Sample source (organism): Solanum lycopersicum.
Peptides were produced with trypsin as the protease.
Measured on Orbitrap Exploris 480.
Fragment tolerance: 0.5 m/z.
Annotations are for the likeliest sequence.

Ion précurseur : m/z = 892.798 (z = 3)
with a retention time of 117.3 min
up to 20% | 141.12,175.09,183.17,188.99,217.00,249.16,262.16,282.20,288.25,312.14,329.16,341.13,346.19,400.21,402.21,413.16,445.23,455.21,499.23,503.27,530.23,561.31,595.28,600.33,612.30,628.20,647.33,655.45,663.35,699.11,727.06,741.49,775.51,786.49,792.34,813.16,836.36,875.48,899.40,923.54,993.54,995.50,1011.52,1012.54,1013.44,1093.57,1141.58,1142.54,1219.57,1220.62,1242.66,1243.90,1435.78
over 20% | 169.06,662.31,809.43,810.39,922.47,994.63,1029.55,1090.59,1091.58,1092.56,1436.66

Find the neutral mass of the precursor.
M = (m/z − 1.00728) × 3 = 2675.372 Da.

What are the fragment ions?
- y1, 175.09
- y2, 288.25
- y5, 561.31
- y6, 662.31
- y7, 809.43
- y8, 922.47
- y9, 993.54
- y10, 1090.59
- y11, 1219.57
- y13, 1435.78
- b4, 402.21
- b5, 499.23
- b6, 612.30
- b10, 1029.55
- b11, 1142.54
- y3-NH3, 400.21
- b2-H2O, 183.17
- b6-NH3, 595.28
- b10-H2O, 1011.52
- b10-NH3, 1012.54
- b24-H2O^2+, 1242.66
- y6 isotope, 663.35
- y8 isotope, 923.54
- b10-NH3 isotope, 1013.44

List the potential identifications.
LSSNPITTSQLVSEEPAIFTGSEIR [99%]

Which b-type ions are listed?
b4, b5, b6, b10 and b11.

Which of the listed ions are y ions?
y1, y2, y5, y6, y7, y8, y9, y10, y11 and y13.